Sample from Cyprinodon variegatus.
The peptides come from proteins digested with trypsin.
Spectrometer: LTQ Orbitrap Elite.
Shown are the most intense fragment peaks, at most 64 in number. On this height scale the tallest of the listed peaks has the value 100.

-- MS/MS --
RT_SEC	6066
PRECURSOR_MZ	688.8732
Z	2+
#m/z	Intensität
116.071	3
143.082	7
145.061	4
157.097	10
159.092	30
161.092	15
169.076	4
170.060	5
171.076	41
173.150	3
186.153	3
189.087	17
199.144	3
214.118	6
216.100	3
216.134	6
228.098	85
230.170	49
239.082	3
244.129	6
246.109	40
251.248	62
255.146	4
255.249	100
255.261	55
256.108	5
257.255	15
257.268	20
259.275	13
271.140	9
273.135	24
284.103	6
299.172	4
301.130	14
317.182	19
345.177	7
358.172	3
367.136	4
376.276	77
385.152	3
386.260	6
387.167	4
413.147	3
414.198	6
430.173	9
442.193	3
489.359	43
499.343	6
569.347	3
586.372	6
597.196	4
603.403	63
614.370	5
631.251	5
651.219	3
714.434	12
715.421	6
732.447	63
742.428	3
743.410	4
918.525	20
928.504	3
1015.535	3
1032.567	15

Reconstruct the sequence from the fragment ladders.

Neutral precursor mass: 1375.732 Da, from m/z 688.8732 at charge 2+.

Beginning at water plus a proton (19.018), read the y ions from the C-terminus:
y1 376.276: +357.258 = K(+229.16)
y2 489.359: +113.083 = L/I
y3 603.403: +114.044 = N
y4 732.447: +129.044 = E
y5 918.525: +186.078 = W
y6 1032.567: +114.042 = N
Whole peptide (MH+) minus the last y ion: 344.17 = a gap (residues unknown)

b series (read from the N-terminus; start 1.007, a proton):
b2 189.087: +188.080 = a gap that may be G + M, or S + T (this step gives no order)
b3 246.109: +57.022 = G
b4 345.177: +99.068 = V

So far the sequence reads [188.080 Da]GVNWENLK[TMT6plex], with masses in place of the unread parts. Each L may be isoleucine.

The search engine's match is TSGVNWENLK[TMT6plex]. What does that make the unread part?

The gap of 188.080 is TS, calculated 188.080.
The peptide's calculated mass is 1375.730 Da.

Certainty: 0.99
Peak assignments: int. SG = 145.061, int. GV = 157.097, immonium W = 159.092, a2 = 161.092, b2-H2O = 171.076, b2 = 189.087, int. VN = 214.118, b3-H2O = 228.098, tag ion = 230.170, int. SGV = 244.129, b3 = 246.109, int. GVN = 271.140, int. NW-CO = 273.135, int. NW = 301.130, a4 = 317.182, b4 = 345.177, int. SGVN = 358.172, y1 = 376.276, int. NWE = 430.173, b5-NH3 = 442.193, y2 = 489.359, y3-NH3 = 586.372, y3 = 603.403, y4-H2O = 714.434, y4-NH3 = 715.421, y4 = 732.447, y5 = 918.525, y6-NH3 = 1015.535, y6 = 1032.567